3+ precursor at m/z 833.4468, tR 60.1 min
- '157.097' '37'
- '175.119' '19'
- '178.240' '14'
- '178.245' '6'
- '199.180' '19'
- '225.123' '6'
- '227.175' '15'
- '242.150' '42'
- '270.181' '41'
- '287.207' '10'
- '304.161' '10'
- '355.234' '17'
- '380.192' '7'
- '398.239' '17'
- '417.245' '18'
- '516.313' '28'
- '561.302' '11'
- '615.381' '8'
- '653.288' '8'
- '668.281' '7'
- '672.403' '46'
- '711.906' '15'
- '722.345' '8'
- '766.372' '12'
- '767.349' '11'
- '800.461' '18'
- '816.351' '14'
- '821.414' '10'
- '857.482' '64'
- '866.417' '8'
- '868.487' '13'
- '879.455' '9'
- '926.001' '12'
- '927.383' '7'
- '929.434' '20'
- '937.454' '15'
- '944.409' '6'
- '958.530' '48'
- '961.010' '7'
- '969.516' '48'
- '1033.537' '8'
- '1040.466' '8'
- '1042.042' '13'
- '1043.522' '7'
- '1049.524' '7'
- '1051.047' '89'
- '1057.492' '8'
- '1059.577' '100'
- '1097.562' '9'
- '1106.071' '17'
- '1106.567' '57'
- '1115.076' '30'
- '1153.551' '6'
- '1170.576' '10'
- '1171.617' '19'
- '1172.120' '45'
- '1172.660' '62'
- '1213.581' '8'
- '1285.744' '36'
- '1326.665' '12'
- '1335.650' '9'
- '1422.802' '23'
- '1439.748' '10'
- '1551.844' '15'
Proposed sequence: [Carbamyl]-LLQYSDALEHLLTTGQGVVLER
Estimated confidence: 80%
Runners-up: something unlisted [20%]
Observed mass: 2497.319 Da
Peak assignments: 157.097 [b1], 175.119 [y1], 199.180 [internal LL-28], 227.175 [internal LL], 242.150 [internal LQ], 270.181 [b2], 304.161 [y2], 380.192 [internal LEH], 398.239 [b3], 417.245 [y3], 516.313 [y4], 561.302 [b4], 615.381 [y5], 672.403 [y6], 711.906 [y13^2], 800.461 [y7], 857.482 [y8], 868.487 [y16^2], 926.001 [y17^2], 958.530 [y9], 961.010 [y18-17^2], 969.516 [y18^2], 1042.042 [y19-18^2], 1051.047 [y19^2], 1059.577 [y10], 1106.071 [y20-18^2], 1106.567 [y20-17^2], 1115.076 [y20^2], 1171.617 [y21^2], 1172.120 [y21^2 iso1], 1172.660 [y11], 1213.581 [b10], 1285.744 [y12], 1326.665 [b11], 1422.802 [y13], 1439.748 [b12], 1551.844 [y14]

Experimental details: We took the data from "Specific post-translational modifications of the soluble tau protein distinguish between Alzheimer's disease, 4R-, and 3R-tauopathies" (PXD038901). The material is from Homo sapiens. Recorded for this sample: material: post mortem brain cortex. Protein digestion was performed with trypsin. Instrument and fragmentation method: Orbitrap Fusion Lumos, HCD.